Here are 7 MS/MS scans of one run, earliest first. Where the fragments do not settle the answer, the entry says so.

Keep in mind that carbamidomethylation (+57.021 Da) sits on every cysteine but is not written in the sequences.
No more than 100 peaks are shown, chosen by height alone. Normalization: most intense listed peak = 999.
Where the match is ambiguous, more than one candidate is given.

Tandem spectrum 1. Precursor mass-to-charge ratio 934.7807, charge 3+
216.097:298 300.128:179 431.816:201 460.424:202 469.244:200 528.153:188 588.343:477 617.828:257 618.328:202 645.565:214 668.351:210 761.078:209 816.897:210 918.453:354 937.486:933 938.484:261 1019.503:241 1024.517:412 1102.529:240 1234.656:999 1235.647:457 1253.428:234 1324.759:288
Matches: {"NTPTSTYNANSQSTTPLSPHDGVSAVR": "strong"}
Molecular formula: C116H184N36O45
Calculated mass: 2801.3216 Da
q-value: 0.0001
Species: Sparus aurata
Neutral mass: 2801.320 Da
Fragment ions:
216.097	b2
300.128	int NAN
469.244	y9^2
588.343	y6
617.828	y12^2
618.328	y12^2 M+1
668.351	y13^2
918.453	y18-17^2
937.486	y9
938.484	y9 M+1
1019.503	y20^2
1024.517	y10
1234.656	y12

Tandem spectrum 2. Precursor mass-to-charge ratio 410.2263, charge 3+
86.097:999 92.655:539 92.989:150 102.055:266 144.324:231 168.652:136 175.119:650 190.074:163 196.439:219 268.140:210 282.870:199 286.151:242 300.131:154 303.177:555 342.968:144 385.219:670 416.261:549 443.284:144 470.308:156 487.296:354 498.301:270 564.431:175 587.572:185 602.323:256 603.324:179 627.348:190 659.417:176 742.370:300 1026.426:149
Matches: {"IRDLEDALQR": "very strong"}
Molecular formula: C51H89N17O18
Calculated mass: 1227.6571 Da
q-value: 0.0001
Neutral mass: 1227.657 Da
Fragment ions:
86.097	imm(L/I)
102.055	imm(E)
175.119	y1
286.151	y2-17
303.177	y2
385.219	b3
416.261	y3
470.308	a4
487.296	y4
498.301	b4
602.323	y5
603.324	y5 M+1
627.348	b5
742.370	b6

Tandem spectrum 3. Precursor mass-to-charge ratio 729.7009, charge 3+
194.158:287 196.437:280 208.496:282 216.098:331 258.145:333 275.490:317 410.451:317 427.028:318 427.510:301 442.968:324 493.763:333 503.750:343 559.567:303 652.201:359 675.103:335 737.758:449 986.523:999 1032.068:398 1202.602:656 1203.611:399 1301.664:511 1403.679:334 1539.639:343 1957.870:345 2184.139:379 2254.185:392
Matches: {"SQSAEAAAVAVSEPVDSRDVAK": "weak"}
Neutral mass: 2186.081 Da
Fragment ions:
216.098	b2
258.145	int AVS
493.763	y9^2
986.523	y9
1202.602	y11
1203.611	y11 M+1
1301.664	y12

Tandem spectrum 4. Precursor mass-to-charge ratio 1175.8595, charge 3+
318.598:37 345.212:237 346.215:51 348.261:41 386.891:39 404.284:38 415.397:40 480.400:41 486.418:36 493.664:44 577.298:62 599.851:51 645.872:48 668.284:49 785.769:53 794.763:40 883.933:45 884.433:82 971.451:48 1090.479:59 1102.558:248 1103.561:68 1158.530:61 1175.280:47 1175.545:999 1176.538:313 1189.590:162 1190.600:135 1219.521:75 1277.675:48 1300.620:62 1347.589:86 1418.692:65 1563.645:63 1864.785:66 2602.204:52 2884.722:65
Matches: {"SLSMQREEEEQTDETANETQSPTETDTLPTK": "strong"}
Molecular formula: C141H229N39O64S
Calculated mass: 3524.5584 Da
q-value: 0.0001
Species: Sparus aurata
Neutral mass: 3524.557 Da
Fragment ions:
345.212	y3
346.215	y3 M+1
1090.479	b9
1102.558	y10
1103.561	y10 M+1
1189.590	y11
1190.600	y11 M+1
1219.521	b10
1300.620	y12-17
1347.589	b11
1418.692	y13
1563.645	b13
1864.785	b16

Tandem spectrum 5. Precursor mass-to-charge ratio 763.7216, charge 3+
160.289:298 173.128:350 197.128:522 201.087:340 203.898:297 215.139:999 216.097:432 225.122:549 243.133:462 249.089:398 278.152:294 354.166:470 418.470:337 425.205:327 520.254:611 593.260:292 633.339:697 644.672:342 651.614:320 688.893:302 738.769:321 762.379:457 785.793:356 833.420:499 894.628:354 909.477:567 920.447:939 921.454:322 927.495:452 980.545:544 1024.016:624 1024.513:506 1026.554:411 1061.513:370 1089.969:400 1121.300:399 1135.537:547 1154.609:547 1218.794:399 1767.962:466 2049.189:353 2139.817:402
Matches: {"ELEALRSQVQSQSAEINQMK": "strong"}
Molecular formula: C94H161N29O35S
Calculated mass: 2288.1431 Da
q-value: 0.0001
Species: Sparus aurata
Neutral mass: 2288.143 Da
Fragment ions:
201.087	int EA
215.139	a2
216.097	int SQ
225.122	b2-18
243.133	b2
278.152	y2
354.166	b3-18
425.205	b4-18
520.254	y4
633.339	y5
833.420	y7
909.477	b8-18
920.447	y8
921.454	y8 M+1
927.495	b8
1024.016	y18^2
1024.513	y18^2 M+1
1026.554	b9
1135.537	y10
1154.609	b10

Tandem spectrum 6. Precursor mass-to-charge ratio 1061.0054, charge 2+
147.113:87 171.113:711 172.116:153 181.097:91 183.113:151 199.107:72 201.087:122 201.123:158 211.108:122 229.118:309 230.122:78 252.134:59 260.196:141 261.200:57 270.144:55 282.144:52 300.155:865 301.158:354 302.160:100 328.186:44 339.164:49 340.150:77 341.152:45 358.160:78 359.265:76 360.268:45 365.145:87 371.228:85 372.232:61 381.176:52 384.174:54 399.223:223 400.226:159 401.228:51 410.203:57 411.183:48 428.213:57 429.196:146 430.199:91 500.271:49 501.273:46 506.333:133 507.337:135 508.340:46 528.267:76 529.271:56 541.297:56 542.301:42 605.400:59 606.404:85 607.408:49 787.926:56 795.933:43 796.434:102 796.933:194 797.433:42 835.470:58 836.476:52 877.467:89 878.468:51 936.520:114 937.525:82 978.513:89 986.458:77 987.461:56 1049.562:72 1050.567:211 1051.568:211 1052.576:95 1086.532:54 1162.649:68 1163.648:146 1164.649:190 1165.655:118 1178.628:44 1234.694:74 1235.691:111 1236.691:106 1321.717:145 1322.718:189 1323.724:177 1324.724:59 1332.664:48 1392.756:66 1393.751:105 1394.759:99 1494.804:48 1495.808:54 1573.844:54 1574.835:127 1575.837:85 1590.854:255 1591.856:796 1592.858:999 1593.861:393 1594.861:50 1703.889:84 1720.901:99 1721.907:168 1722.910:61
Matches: {"NSYYGAESASITPLEDLYK": "strong"}
Molecular formula: C95H141N21O34
Calculated mass: 2119.9950 Da
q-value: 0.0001
Species: Sparus aurata
Neutral mass: 2119.996 Da
Fragment ions:
147.113	y1
365.145	b3
877.467	y7
878.468	y7 M+1
978.513	y8
1178.628	y10

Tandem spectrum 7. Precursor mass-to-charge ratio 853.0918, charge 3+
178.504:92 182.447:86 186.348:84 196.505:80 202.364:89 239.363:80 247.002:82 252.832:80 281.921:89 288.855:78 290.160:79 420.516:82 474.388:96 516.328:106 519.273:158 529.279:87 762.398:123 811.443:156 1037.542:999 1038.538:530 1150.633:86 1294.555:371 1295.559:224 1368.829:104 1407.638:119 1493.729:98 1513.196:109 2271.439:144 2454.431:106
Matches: {"RVFIMDNCEELIPEYLNFVR": "strong"}
Molecular formula: C115H177N29O33S2
Calculated mass: 2556.2505 Da
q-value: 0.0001
Neutral mass: 2556.254 Da
Fragment ions:
516.328	b4
519.273	y8^2
762.398	b6
811.443	y6
1037.542	y8
1038.538	y8 M+1
1150.633	y9
1294.555	b10
1295.559	b10 M+1
1407.638	b11

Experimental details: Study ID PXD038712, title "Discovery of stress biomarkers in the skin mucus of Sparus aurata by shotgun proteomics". Organism of origin: Sparus aurata. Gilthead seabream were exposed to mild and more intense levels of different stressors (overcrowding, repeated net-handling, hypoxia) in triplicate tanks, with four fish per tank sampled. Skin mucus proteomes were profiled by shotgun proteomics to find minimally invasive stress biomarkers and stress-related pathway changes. The sample: material: skin mucus; treatment: hypoxia. Protease used: trypsin. Instrument: Q Exactive.